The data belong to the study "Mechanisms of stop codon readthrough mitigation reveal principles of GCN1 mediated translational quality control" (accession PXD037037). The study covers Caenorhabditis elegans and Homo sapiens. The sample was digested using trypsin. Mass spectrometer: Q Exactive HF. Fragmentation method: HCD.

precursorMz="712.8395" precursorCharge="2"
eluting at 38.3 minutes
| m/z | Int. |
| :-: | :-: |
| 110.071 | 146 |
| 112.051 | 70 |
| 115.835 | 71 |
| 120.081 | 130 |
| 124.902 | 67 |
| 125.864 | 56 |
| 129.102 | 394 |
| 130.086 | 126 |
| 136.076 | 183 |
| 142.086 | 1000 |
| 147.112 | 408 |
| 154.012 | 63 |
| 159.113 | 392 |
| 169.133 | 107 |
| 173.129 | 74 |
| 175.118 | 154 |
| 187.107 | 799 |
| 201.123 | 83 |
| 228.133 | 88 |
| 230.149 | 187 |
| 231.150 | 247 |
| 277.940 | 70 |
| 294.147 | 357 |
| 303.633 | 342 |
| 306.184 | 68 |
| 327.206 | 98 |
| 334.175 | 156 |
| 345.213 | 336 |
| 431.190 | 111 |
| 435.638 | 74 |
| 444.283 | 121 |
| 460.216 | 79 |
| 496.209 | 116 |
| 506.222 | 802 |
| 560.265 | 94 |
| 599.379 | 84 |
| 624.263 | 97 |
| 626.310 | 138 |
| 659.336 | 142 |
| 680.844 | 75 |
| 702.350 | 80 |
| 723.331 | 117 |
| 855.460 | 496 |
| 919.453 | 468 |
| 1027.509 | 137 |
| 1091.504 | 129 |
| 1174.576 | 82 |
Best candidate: K[Carboxymethyl]FGDPVVQSDM[Oxidation]K
Estimated confidence: 75%
Competing matches: another sequence or form (25%)
Precursor neutral mass: 1423.664 Da
Annotation: 120.081 -> F immonium | 129.102 -> y1-H2O+ | 130.086 -> y1-NH3+ | 147.112 -> y1+ | 159.113 -> a1+ | 230.149 -> y2-CH4SO+ | 294.147 -> y2+ | 306.184 -> a2+ | 334.175 -> b2+ | 496.209 -> y4+ | 506.222 -> b4+ | 560.265 -> y5-CH4SO+ | 624.263 -> y5+ | 626.310 -> internal PVVQSD | 659.336 -> y6-CH4SO+ | 702.350 -> b6+ | 723.331 -> y6+ | 855.460 -> y8-CH4SO+ | 919.453 -> y8+ | 1091.504 -> y10+ | 1174.576 -> y11-CH4SO+